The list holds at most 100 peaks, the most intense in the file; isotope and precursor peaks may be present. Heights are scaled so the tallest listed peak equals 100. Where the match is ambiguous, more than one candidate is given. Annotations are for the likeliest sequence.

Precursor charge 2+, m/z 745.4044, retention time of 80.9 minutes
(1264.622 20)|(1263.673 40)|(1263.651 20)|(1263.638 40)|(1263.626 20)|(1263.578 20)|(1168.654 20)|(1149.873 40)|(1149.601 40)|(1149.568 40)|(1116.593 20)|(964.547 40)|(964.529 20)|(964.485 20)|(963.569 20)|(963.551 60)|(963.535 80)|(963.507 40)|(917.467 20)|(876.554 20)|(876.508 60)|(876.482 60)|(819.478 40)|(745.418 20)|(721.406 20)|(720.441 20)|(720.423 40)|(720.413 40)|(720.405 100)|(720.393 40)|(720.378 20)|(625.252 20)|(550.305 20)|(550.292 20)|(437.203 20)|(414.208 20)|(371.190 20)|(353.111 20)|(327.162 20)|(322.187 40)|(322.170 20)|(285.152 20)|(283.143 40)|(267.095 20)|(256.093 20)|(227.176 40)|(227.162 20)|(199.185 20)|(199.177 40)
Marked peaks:
* 199.177 = a2+
* 227.176 = b2+
* 322.187 = y2+
* 550.305 = y4+
* 720.405 = y6+
* 819.478 = y7+
* 876.482 = y8+
* 963.535 = y9+
* 1149.601 = y11+
* 1263.638 = y12+
Best candidate: LLNGESGVGLIDRF
Confidence in the match: secure
Calculated mass: 1488.7936 Da
Error: +0.4 ppm
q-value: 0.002
Species: Chlamydomonas reinhardtii
Neutral mass: 1488.794 Da
Specificity: one end was not made by the enzyme

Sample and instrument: The sample derives from Chlamydomonas reinhardtii. Cleaved with trypsin. The spectra were recorded on TripleTOF 5600.